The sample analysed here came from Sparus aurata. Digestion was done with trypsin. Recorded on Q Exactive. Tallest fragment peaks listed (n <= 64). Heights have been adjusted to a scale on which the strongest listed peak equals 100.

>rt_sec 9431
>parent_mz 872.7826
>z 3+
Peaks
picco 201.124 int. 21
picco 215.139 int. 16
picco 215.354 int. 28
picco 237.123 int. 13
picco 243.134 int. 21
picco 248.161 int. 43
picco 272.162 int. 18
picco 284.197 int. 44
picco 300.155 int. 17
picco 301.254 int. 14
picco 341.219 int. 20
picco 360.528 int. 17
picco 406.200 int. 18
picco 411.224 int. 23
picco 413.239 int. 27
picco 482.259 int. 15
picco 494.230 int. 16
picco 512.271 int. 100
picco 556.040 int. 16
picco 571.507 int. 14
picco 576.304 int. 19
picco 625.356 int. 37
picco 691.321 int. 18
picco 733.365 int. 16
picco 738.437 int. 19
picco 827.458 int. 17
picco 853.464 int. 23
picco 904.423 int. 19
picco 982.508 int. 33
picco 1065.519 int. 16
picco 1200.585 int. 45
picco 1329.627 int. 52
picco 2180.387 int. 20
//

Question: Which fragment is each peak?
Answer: 201.124 -> internal-TV, 215.139 -> internal-LT, 243.134 -> internal-LE, 248.161 -> y2, 272.162 -> internal-TVA, 284.197 -> b3, 300.155 -> internal-VAE, 406.200 -> internal-LEY, 411.224 -> y3, 413.239 -> b4, 512.271 -> y4, 576.304 -> b5, 625.356 -> y5, 738.437 -> y6, 853.464 -> y7, 982.508 -> y8, 1200.585 -> y10, 1329.627 -> y11

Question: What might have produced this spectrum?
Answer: GILEYLTVAEVVESMEDLITYTK
Reliability: 99%

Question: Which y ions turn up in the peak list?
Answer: y2, y3, y4, y5, y6, y7, y8, y10 and y11.

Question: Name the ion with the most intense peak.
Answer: m/z 512.271: y4, the last 4 residues (TYTK), charge 1+.

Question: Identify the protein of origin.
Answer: Vinculin (VCL, A0A671YIS2), residues 140 to 162.